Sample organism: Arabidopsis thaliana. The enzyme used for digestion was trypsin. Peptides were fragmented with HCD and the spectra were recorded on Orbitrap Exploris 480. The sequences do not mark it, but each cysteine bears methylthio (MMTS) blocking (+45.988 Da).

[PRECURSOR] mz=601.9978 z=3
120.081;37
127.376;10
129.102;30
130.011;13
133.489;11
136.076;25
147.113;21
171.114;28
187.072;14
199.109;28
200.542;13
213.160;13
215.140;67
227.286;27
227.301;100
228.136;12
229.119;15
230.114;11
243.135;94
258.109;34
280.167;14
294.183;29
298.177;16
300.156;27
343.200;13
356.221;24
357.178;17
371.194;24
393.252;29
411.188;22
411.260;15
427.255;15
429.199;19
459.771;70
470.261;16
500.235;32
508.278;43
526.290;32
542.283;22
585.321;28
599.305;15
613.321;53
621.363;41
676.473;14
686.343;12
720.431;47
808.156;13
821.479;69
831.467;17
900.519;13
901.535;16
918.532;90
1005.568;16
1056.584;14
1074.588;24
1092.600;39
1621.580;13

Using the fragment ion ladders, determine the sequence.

From precursor m/z 601.9978 and charge 3+, the neutral mass comes to 1802.972 Da.

y ions read from the C-terminal end; the starting point is water plus a proton (19.018):
y1 147.113: +128.095 = K
y2 294.183: +147.070 = F
y3 393.252: +99.069 = V
y4 508.278: +115.026 = D
y5 621.363: +113.085 = L/I
y6 720.431: +99.068 = V
y7 821.479: +101.048 = T
y8 918.532: +97.053 = P
y9 1005.568: +87.036 = S
y10 1092.600: +87.032 = S
Whole peptide (MH+) minus the last y ion: 711.38 = a gap, not read here

b ladder from the N-terminus, baseline proton = 1.007:
b2 243.135: +242.128 = a gap that may be E + L/I, or K + N (this step gives no order)
b3 356.221: +113.086 = L/I
b4 427.255: +71.034 = A
b5 542.283: +115.028 = D
b6 613.321: +71.038 = A

b 613.321 plus y 1092.600 differs from the neutral mass plus two protons by 99.07 = V

These steps get as far as {242.128}LADAVSSPTVLDVFK, leaving the gaps open. Any L could be I.

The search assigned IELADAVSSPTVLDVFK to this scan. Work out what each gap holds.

IE accounts for the 242.128 gap (calc. 242.127).
Peptide mass: 1802.967 Da (calculated).

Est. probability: 99%
Marked peaks:
Imm-F	120.08
y1-18	129.10
y1	147.11
AV internal	171.11
AD internal	187.07
PT internal	199.11
VL internal	213.16
a2	215.14
LD internal	229.12
b2	243.14
ADA internal	258.11
PTV-18 internal	280.17
y2	294.18
PTV internal	298.18
LAD internal	300.16
b3	356.22
ADAV internal	357.18
LADA internal	371.19
y3	393.25
PTVL internal	411.26
b4	427.26
ELAD internal	429.20
y8^2+	459.77
y4	508.28
PTVLD internal	526.29
b5	542.28
b6	613.32
y5	621.36
y6	720.43
y7	821.48
y8-18	900.52
y8	918.53
y9	1005.57
y10-18	1074.59
y10	1092.60